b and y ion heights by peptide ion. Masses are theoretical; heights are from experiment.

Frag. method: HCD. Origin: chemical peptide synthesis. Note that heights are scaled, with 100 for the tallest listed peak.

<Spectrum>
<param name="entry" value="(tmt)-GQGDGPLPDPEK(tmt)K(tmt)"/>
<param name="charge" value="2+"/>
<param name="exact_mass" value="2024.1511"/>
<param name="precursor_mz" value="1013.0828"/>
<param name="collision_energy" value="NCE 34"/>
<mzs>287.192 376.276 415.250 472.272 587.299 644.320 691.426 719.937 733.534 741.373 805.961 825.449 854.457 862.576 959.629 1066.537 1074.656 1171.709 1284.793 1292.632 1381.846 1438.867</mzs>
<intensities>3 7 7 3 67 8 2 17 11 2 2 4 16 1 100 58 1 12 1 2 1 12</intensities>
<annotation>"b1" "y1" "b2" "b3" "b4" "b5" "y8++" "y9++" "y2" "b6" "y11++" "b12++" "b7" "y3" "y4" "b9" "y5" "y6" "y7" "b11" "y8" "y9"</annotation>
</Spectrum>

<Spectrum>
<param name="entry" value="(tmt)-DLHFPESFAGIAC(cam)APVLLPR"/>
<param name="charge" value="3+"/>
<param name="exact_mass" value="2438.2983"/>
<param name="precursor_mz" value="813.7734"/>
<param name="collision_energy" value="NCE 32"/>
<mzs>175.119 272.172 298.174 345.197 347.734 371.708 385.256 420.234 458.281 484.756 498.340 528.272 595.340 601.806 637.324 665.835 694.461 722.377 742.409 757.896 765.498 837.911 925.529 996.566 1109.650 1166.671 1237.708 1330.663 1384.777 1471.809</mzs>
<intensities>25 21 22 10 8 21 12 5 12 34 12 45 83 18 45 100 67 23 86 16 27 5 60 93 14 58 27 5 7 9</intensities>
<annotation>"y1" "y2" "b3++" "b1" "y6++" "b4++" "y3" "b5++" "b2" "b6++" "y4" "b7++" "b3" "b8++" "b9++" "b10++" "y6" "b11++" "b4" "b12++" "y7" "b13++" "y8" "y9" "y10" "y11" "y12" "b10" "y13" "y14"</annotation>
</Spectrum>

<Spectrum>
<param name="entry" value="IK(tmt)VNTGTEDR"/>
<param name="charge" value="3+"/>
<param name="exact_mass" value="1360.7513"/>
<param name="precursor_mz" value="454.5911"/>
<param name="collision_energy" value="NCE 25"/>
<mzs>175.119 236.178 289.132 290.146 339.656 342.734 393.258 396.678 419.188 421.768 446.212 471.349 520.236 570.418 577.258 594.327 624.841 678.305 684.461 792.348 891.417</mzs>
<intensities>12 7 1 9 3 11 9 4 8 2 5 100 16 42 73 1 15 56 8 32 5</intensities>
<annotation>"y1" "b2++" "y5++" "y2" "y6++" "b4++" "b5++" "y7++" "y3" "b6++" "y8++" "b2" "y4" "b3" "y5" "b9++" "y9++" "y6" "b4" "y7" "y8"</annotation>
</Spectrum>

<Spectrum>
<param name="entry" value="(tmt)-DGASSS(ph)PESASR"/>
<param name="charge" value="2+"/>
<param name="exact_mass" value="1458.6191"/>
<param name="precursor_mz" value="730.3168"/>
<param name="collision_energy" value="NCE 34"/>
<mzs>175.119 262.151 333.188 345.197 402.219 420.220 473.256 560.288 646.315 647.320 1040.413</mzs>
<intensities>22 12 8 36 11 33 14 17 100 29 5</intensities>
<annotation>"y1" "y2" "y3" "b1" "b2" "y4" "b3" "b4" "y6" "b5" "b8"</annotation>
</Spectrum>

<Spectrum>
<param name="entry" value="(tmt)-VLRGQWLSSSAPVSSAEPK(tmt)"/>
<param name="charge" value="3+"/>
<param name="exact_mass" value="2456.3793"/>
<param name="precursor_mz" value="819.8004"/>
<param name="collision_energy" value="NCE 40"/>
<mzs>237.168 299.716 329.239 376.276 392.256 442.323 473.328 485.295 541.837 585.353 598.424 602.371 628.869 655.445 672.385 673.408 707.904 756.430 760.440 783.504 805.964 847.472 849.480 928.515 946.541 969.583 1043.593 1082.667 1114.631 1169.699 1256.731 1343.763 1414.800</mzs>
<intensities>2 1 5 16 2 3 100 5 8 11 2 8 15 1 25 13 18 4 10 2 3 22 3 1 5 3 10 2 1 2 2 5 7</intensities>
<annotation>"y2++" "b3++" "b1" "y1" "b5++" "b2" "y2" "b6++" "b7++" "b8++" "b3" "y3" "b9++" "b4" "b10++" "y4" "b11++" "b12++" "y5" "b5" "b13++" "y6" "b14++" "b16++" "y7" "b6" "y8" "b7" "y9" "b8" "b9" "b10" "b11"</annotation>
</Spectrum>

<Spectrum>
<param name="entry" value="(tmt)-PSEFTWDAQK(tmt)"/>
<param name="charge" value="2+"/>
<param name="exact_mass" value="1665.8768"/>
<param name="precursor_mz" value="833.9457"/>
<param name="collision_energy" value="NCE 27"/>
<mzs>327.223 376.276 414.255 504.334 543.298 575.371 791.414 876.478 977.525 1092.520 1124.594 1163.557 1253.636 1291.616 1340.668</mzs>
<intensities>1 35 11 14 31 100 15 13 17 41 13 4 2 6 3</intensities>
<annotation>"b1" "y1" "b2" "y2" "b3" "y3" "b5" "y5" "y6" "b7" "y7" "b8" "y8" "b9" "y9"</annotation>
</Spectrum>

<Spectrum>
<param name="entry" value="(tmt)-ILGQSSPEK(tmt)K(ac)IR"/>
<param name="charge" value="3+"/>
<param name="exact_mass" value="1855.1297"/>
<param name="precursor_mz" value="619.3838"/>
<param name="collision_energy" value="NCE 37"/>
<mzs>175.119 288.203 343.254 408.287 456.338 458.309 513.360 521.335 564.851 608.367 641.418 672.396 699.922 700.907 728.450 757.449 784.974 815.482 841.516 1041.662 1128.694 1215.726 1400.806</mzs>
<intensities>82 8 100 46 53 9 33 36 11 15 41 7 17 47 24 63 24 23 26 19 7 8 5</intensities>
<annotation>"y1" "y2" "b1" "y4++" "b2" "y3" "b3" "y6++" "y7++" "y8++" "b4" "y9++" "b9++" "y10++" "b5" "y11++" "b10++" "b6" "b11++" "y6" "y7" "y8" "y10"</annotation>
</Spectrum>

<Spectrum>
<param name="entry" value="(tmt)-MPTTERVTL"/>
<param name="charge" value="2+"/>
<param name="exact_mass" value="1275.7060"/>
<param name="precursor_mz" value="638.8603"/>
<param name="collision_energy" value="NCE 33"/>
<mzs>132.102 233.150 332.218 361.211 458.759 473.255 488.319 522.789 559.311 573.313 660.359 718.409 789.401 819.457 916.510</mzs>
<intensities>2 16 2 100 2 30 13 6 12 13 10 4 11 4 86</intensities>
<annotation>"y1" "y2" "y3" "b1" "y8++" "b6++" "y4" "b7++" "b3" "b8++" "b4" "y6" "b5" "y7" "y8"</annotation>
</Spectrum>

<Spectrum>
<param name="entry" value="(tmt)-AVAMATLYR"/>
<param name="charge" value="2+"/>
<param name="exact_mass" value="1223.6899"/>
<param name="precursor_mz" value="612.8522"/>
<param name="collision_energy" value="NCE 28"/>
<mzs>175.119 301.207 400.276 471.313 602.353 623.351 673.390 754.392 774.438 825.429 887.522 924.497 1050.586</mzs>
<intensities>100 60 53 18 31 14 27 21 60 41 45 52 40</intensities>
<annotation>"y1" "b1" "b2" "b3" "b4" "y5" "b5" "y6" "b6" "y7" "b7" "y8" "b8"</annotation>
</Spectrum>

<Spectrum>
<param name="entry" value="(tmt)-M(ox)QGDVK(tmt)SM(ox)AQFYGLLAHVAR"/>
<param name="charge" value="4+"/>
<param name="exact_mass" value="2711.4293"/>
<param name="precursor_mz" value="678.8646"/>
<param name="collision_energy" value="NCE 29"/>
<mzs>175.119 241.645 246.156 277.164 333.706 345.224 390.248 418.759 482.283 500.290 553.320 567.323 573.825 610.839 666.405 673.372 677.313 679.382 684.357 719.875 776.381 779.489 783.905 790.406 836.510 857.439 938.971 967.481 999.573 1024.023 1080.565 1116.084 1146.642 1274.700</mzs>
<intensities>5 7 3 4 5 6 3 4 15 4 29 18 2 6 22 4 6 100 11 14 3 8 20 1 36 14 3 16 19 7 2 1 10 1</intensities>
<annotation>"y1" "y4++" "y2" "y5++" "y6++" "y3" "y7++" "y8++" "y4" "y9++" "y5" "b6++" "y10++" "b7++" "y6" "y12++" "b4" "y16+++" "b8++" "b9++" "b5" "y7" "b10++" "y14++" "y8" "b11++" "b12++" "b13++" "y9" "b14++" "b15++" "b16++" "y10" "y11"</annotation>
</Spectrum>

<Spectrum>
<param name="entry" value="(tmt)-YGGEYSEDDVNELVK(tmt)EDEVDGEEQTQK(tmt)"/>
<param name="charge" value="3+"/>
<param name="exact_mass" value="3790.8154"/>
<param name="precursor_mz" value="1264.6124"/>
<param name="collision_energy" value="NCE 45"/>
<mzs>376.276 393.234 450.255 504.334 507.276 605.382 636.319 733.441 799.382 862.483 886.414 991.526 1015.457 1048.547 1130.484 1163.574 1245.511 1262.643 1344.579 1391.685 1458.622 1587.665</mzs>
<intensities>72 52 32 37 34 33 100 15 46 11 26 3 13 26 32 7 74 3 8 3 8 7</intensities>
<annotation>"y1" "b1" "b2" "y2" "b3" "y3" "b4" "y4" "b5" "y5" "b6" "y6" "b7" "y7" "b8" "y8" "b9" "y9" "b10" "y10" "b11" "b12"</annotation>
</Spectrum>